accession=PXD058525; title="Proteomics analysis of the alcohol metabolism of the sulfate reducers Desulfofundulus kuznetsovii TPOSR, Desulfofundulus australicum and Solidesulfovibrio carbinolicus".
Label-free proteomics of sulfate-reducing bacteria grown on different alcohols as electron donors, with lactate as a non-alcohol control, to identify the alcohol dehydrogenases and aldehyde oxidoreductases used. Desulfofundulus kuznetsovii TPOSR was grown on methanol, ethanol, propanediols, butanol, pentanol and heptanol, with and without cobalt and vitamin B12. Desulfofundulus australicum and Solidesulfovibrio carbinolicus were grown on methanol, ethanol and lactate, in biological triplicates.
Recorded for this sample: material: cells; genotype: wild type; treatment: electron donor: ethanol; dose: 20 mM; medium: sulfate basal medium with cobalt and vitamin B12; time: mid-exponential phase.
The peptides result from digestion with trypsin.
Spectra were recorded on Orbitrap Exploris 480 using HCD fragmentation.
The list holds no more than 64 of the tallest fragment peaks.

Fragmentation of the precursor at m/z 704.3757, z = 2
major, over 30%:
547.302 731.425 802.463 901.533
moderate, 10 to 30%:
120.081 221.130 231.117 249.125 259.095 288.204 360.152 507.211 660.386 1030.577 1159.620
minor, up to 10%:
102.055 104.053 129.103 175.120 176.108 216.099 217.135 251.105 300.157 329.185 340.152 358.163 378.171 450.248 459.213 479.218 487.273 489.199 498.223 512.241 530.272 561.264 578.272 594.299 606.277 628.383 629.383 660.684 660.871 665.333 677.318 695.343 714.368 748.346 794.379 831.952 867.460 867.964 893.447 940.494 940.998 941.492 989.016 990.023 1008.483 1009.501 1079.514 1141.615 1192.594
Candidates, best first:
- FTEEVAALPGFAR - 90%
Chemical formula: C65H98N16O19; Calculated mass: 1406.7194 Da; Intensity explained: 73%; Backbone bonds with an ion: 9 of 12; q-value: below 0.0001; Precursor neutral mass: 1406.737 Da
Peaks accounted for:
175.12 → y1
450.25 → y4
547.30 → y5
660.39 → y6
731.43 → y7
802.46 → y8
901.53 → y9
1030.58 → y10
1159.62 → y11
249.13 → b2
378.17 → b3
507.21 → b4
606.28 → b5
677.32 → b6
530.27 → y5-NH3
1141.62 → y11-H2O
231.12 → b2-H2O
489.20 → b4-H2O
221.13 → a2
479.22 → a4
259.10 → EE internal
300.16 → EVA internal
340.15 → EEV-H2O internal
358.16 → EEV internal
459.21 → TEEV internal
102.06 → imm E
120.08 → imm F